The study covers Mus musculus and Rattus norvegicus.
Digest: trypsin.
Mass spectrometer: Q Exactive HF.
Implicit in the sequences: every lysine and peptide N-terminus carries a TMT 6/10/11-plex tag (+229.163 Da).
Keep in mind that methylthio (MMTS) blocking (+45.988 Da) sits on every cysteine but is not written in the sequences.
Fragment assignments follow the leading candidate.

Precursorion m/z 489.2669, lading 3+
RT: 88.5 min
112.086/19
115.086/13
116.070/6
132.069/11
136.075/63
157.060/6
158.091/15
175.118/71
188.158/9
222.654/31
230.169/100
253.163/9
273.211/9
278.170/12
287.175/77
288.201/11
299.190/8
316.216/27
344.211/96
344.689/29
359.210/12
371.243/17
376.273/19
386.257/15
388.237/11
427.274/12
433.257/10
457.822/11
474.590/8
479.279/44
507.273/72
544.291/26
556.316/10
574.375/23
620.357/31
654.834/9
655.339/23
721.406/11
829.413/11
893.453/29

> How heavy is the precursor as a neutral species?
That works out to 1464.779 Da: (m/z − 1.00728) × 3.

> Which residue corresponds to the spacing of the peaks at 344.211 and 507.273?
Delta = 163.062; match: tyrosine (Y) (residue mass 163.063).

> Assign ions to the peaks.
230.169 → tag ion
344.211 → b1
287.175 → y4²⁺
507.273 → b2
175.118 → y1
136.075 → immonium Y
479.279 → a2
222.654 → y3²⁺
620.357 → b3
893.453 → b6
344.689 → y5²⁺
316.216 → a1
112.086 → immonium R-NH3
158.091 → y1-NH3
278.170 → y4-H2O²⁺
427.274 → y3-NH3
829.413 → y7-NH3
721.406 → b4
556.316 → y4-NH3

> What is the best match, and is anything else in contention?
NYITGDELRR
Match probability: 99%
Next best: none in contention

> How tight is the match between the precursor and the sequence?
Using the theoretical m/z of 489.2702, one obtains an error of -6.8 ppm.

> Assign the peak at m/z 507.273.
The peak at m/z 507.273 belongs to b2, i.e. the first 2 residues (NY), charge 1+.